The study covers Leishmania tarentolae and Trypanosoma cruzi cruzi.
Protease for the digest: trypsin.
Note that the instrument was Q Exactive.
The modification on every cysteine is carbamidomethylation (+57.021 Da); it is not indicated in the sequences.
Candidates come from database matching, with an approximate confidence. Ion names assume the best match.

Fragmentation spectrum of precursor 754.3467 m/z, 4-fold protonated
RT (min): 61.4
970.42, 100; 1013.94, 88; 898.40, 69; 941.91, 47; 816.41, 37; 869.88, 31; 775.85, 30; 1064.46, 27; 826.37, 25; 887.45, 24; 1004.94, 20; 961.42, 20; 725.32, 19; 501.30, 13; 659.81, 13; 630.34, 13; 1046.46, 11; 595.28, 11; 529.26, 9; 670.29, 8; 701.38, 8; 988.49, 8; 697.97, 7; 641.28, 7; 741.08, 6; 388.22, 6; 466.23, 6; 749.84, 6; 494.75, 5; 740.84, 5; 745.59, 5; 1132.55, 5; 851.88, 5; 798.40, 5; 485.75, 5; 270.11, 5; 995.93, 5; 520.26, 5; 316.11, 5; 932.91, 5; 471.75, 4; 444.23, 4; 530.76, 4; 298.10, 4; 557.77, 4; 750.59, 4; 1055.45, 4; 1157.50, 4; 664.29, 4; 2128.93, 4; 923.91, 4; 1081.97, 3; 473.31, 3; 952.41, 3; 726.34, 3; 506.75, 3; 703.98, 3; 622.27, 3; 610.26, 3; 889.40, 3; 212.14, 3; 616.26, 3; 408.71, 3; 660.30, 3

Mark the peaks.
466.23: y7(2+), 530.76: y8(2+), 595.28: y9(2+), 659.81: y10(2+), 725.32: y11(2+), 775.85: y12(2+), 826.37: y13(2+), 869.88: y14(2+), 898.40: y15(2+), 941.91: y16(2+), 970.42: y17(2+), 1013.94: y18(2+), 1064.46: y19(2+), 1157.50: y21(2+), 388.22: b4, 501.30: b5, 630.34: b6, 701.38: b7, 816.41: b8, 408.71: b8(2+), 887.45: b9, 444.23: b9(2+), 988.49: b10, 494.75: b10(2+), 1132.55: b12, 932.91: y16-H2O(2+), 961.42: y17-H2O(2+), 1004.94: y18-H2O(2+), 1055.45: y19-H2O(2+), 212.14: b2-H2O, 798.40: b8-H2O, 485.75: b10-H2O(2+), 529.26: b11-H2O(2+), 557.77: b12-H2O(2+), 473.31: a5, 749.84: prec-H2O(4+), 298.10: internal EAD-H2O, 316.11: internal EAD

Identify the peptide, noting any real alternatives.
KTSAIEADATSGSGSTTMEEEQRQQSER (0.99)